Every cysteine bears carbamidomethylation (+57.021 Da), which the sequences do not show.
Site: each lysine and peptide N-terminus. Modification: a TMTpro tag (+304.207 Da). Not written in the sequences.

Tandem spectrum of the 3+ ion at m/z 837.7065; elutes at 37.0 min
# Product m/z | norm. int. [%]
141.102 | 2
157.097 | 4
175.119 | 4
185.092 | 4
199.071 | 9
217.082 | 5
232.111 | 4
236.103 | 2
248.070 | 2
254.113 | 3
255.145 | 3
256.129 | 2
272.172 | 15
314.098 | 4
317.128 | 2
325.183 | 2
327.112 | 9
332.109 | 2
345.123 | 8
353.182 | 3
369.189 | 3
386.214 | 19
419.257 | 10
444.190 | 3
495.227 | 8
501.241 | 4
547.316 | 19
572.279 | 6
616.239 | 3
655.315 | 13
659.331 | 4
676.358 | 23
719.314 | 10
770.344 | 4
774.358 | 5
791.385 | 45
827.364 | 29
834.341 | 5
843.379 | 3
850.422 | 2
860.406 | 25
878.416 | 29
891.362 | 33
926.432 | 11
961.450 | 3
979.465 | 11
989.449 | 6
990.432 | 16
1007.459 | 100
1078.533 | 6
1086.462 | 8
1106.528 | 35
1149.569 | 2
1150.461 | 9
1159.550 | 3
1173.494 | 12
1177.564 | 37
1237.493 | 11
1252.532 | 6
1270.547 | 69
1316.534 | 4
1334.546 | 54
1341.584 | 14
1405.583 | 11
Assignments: 175.119 [y1], 272.172 [y2], 386.214 [y3], 501.241 [y4], 572.279 [y5], 719.314 [y6], 834.341 [y7], 891.362 [y8], 990.432 [y9], 1150.461 [y10], 1237.493 [y11], 1334.546 [y12], 1405.583 [y13], 419.257 [b1], 547.316 [b2], 676.358 [b3], 791.385 [b4], 878.416 [b5], 1007.459 [b6], 1106.528 [b7], 1177.564 [b8], 255.145 [y2-17], 369.189 [y3-17], 655.315 [y6-64], 770.344 [y7-64], 827.364 [y8-64], 926.432 [y9-64], 1086.462 [y10-64], 1173.494 [y11-64], 1270.547 [y12-64], 1316.534 [y12-18], 1341.584 [y13-64], 659.331 [b3-17], 774.358 [b4-17], 860.406 [b5-18], 989.449 [b6-18], 1159.550 [b8-18], 850.422 [a5], 979.465 [a6], 1078.533 [a7], 1149.569 [a8], 157.097 [int(VG)], 185.092 [int(PS)], 199.071 [int(SE-18)], 217.082 [int(SE)], 248.070 [int(SC)], 256.129 [int(APS)], 314.098 [int(EDS-18)], 317.128 [int(CVG)], 327.112 [int(PSC-18)], 332.109 [int(EDS)], 345.123 [int(PSC)], 444.190 [int(PSCV)], 616.239 [int(PSCVGD)]
Possible peptides: {"NQEDSEVAPSCVGDM(+15.99)ADNPR": "99%"}
PTMs: oxidation on M15
Chemical formula: C93[13C]7H160N28[15N]2O41S2
Theoretical neutral mass: 2510.0974 Da
Explained intensity: 96%
Observed mass: 2510.098 Da
Residues the ladder does not order: none

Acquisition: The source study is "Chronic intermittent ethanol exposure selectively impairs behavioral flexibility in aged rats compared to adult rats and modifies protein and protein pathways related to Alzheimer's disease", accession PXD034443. The sample was sourced from Rattus norvegicus. Experimental condition: material: hippocampus; time: aged (70 weeks old at start); tmt mix: ethanol gavage and water gavage rats; fraction: 21. Digestion of the proteins employed trypsin. Analysis was carried out on Q Exactive HF.